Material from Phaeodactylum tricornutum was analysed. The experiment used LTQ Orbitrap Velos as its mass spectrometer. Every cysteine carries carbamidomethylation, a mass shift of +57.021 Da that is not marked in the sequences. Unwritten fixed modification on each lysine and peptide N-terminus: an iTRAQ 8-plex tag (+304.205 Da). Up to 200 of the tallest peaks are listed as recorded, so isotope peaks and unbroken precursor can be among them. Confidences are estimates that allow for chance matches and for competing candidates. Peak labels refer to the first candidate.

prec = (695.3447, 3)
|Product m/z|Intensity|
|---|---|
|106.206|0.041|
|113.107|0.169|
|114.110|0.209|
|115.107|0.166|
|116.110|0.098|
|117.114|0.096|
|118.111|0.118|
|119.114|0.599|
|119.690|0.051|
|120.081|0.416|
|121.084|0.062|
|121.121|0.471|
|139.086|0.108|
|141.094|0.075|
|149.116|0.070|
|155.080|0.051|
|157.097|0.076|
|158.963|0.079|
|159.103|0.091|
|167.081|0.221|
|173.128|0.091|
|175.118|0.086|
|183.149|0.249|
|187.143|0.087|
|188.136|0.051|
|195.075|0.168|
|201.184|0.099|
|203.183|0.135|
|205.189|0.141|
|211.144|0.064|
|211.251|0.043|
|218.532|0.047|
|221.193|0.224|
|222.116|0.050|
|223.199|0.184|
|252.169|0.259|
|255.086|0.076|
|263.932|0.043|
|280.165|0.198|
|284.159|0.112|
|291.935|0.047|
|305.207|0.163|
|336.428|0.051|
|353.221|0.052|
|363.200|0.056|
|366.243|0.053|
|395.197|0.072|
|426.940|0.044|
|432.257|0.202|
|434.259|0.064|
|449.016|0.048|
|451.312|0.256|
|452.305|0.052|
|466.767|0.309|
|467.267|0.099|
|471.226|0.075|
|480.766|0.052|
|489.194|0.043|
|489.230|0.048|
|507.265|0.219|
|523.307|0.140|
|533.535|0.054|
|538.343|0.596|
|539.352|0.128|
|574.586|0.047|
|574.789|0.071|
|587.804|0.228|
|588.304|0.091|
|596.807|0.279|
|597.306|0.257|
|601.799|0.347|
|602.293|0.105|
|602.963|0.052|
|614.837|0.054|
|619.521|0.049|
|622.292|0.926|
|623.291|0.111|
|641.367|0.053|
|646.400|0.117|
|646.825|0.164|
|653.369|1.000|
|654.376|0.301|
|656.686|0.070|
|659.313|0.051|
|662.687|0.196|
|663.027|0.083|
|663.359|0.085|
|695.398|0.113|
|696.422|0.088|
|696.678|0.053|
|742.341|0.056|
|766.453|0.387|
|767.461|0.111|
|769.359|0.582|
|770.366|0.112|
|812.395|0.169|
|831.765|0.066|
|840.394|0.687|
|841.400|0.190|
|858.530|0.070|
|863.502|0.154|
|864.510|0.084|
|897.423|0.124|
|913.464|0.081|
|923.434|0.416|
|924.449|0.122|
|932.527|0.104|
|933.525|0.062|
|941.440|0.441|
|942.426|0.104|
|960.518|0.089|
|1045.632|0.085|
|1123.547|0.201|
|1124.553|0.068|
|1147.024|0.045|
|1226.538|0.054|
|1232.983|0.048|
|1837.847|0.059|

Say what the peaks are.
y1 451.31, y2 538.34, y3 653.37, y4 766.45, y5 863.50, y5++ 432.26, b2 507.27, b3 622.29, b4 769.36, b5 840.39, b6 941.44, y6-H3PO4 932.53, y6-H3PO4++ 466.77, y7-H3PO4++ 523.31, b6-H2O 923.43, b8-H3PO4 1123.55, a5 812.40, p-H3PO4+++ 662.69, internal PI-CO 183.15, internal PI 211.14, whole tag 305.21, reporter ion 113.11, reporter ion 114.11, reporter ion 115.11, reporter ion 116.11, reporter ion 117.11, reporter ion 118.11, reporter ion 119.11, reporter ion 121.12, y6-H3PO4++ isotope 467.27, y2 isotope 539.35, b3 isotope 623.29, y3 isotope 654.38, p-H3PO4+++ isotope 663.03, p-H3PO4+++ 2nd isotope 663.36, y4 isotope 767.46, b4 isotope 770.37, b5 isotope 841.40, y5 isotope 864.51, b6-H2O isotope 924.45, y6-H3PO4 isotope 933.53, b8-H3PO4 isotope 1124.55

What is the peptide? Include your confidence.
SDDFATIS[+79.9663]PIDSK (high, 99%)

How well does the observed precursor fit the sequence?
That is an error of -10.2 ppm, since the calculated m/z is 695.3518.

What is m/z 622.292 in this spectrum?
Assignment for m/z 622.292: b3, i.e. the first 3 residues (SDD), charge 1+.

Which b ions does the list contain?
b2, b3, b4, b5 and b6.